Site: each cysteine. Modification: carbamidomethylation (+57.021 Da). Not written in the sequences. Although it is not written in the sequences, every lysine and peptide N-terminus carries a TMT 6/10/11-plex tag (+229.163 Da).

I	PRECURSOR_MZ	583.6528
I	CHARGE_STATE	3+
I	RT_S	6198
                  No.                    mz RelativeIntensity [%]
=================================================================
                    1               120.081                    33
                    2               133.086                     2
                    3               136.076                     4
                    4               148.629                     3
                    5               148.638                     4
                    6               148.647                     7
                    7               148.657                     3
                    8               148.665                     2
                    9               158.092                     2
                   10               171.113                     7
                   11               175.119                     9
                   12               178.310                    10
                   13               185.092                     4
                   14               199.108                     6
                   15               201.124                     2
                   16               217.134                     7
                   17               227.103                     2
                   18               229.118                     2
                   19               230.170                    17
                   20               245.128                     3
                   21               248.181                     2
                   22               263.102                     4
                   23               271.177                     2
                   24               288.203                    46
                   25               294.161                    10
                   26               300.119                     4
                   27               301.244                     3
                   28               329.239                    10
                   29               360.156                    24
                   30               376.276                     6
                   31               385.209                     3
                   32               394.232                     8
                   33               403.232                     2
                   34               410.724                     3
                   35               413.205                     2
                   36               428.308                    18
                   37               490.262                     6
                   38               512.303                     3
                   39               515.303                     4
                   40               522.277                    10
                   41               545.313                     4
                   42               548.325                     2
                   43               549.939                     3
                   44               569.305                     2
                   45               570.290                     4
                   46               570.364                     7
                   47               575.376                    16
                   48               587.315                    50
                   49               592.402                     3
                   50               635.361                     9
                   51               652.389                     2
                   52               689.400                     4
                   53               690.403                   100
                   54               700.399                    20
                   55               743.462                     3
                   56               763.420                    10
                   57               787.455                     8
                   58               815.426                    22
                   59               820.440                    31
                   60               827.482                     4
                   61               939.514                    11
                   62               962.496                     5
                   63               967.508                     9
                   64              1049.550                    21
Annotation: 120.08 is F immonium; 158.09 is y(1)-NH3; 175.12 is y(1); 185.09 is PS internal; 201.12 is DL-CO internal; 217.13 is PF-CO internal; 229.12 is DL internal; 230.17 is cleaved tag; 245.13 is PF internal; 263.10 is FD internal; 271.18 is y(2)-NH3; 288.20 is y(2); 294.16 is y(5)(2+); 300.12 is PSD internal; 301.24 is a(1); 329.24 is b(1); 360.16 is FDP internal; 403.23 is y(3); 413.21 is DLPS internal; 428.31 is b(2); 490.26 is y(4); 569.31 is y(5)-H2O; 570.29 is y(5)-NH3; 575.38 is b(3); 587.32 is y(5); 690.40 is b(4); 700.40 is y(6); 787.46 is b(5); 815.43 is y(7); 962.50 is y(8); 1049.55 is b(7)
Proposed sequence: VVFDPFDLPSDIR - almost certain, 99%
Formula: C79[13C]4H126N17[15N]O23
Explained intensity: 71%
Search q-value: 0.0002
Precursor neutral mass: 1747.937 Da

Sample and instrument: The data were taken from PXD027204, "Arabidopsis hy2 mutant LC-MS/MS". The sample was taken from Arabidopsis thaliana. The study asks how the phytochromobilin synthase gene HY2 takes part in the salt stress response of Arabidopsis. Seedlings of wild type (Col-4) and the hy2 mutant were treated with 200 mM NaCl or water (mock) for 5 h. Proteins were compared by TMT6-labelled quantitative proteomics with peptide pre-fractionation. Experimental condition: strain: Col-4; material: seedlings; genotype: wild type; medium: half-strength Murashige and Skoog, 1% sucrose, agar; fraction: 5. The digestion used trypsin. The measurements used Orbitrap Fusion Lumos as the mass spectrometer and HCD for fragmentation.